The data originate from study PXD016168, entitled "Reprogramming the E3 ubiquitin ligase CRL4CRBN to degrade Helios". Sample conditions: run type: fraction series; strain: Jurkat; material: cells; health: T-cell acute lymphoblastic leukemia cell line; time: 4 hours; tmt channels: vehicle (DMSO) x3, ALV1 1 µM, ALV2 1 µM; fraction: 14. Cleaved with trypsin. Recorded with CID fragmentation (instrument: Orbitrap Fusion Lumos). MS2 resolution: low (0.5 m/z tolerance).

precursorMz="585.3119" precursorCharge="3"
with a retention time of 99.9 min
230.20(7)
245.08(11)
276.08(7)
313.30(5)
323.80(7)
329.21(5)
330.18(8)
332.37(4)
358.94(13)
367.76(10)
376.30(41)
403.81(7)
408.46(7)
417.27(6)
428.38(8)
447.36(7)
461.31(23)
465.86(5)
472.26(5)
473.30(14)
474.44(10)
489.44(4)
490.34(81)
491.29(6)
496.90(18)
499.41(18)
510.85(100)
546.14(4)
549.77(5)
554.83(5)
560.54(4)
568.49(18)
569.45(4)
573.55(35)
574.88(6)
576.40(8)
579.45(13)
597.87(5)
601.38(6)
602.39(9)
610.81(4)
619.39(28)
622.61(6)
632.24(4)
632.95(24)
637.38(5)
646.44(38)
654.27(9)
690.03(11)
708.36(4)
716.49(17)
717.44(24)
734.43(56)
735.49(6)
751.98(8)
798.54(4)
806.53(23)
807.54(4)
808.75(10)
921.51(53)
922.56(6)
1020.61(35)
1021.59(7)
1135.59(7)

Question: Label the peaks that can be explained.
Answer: y1 at 376.30; y2 at 490.34; y3 at 619.39; y4 at 734.43; y4 2+ at 367.76; y5 2+ at 417.27; y7 2+ at 554.83; b1 at 329.21; b2 at 428.38; b3 at 499.41; b4 at 646.44; b5 at 806.53; b5 2+ at 403.81; b6 at 921.51; b6 2+ at 461.31; b7 at 1020.61; b7 2+ at 510.85; b8 at 1135.59; b8 2+ at 568.49; b9 2+ at 632.95; b10 2+ at 690.03; y2-NH3 at 473.30; y3-H2O at 601.38; y3-NH3 at 602.39; y4-H2O at 716.49; y4-NH3 at 717.44; parent-H2O 3+ at 579.45; y2 isotope at 491.29; y4 isotope at 735.49; b5 isotope at 807.54; b6 isotope at 922.56; b7 isotope at 1021.59

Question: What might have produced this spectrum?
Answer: (+229.16)-VVAFC(+57.02)DVDENK(+229.16), probability 0.99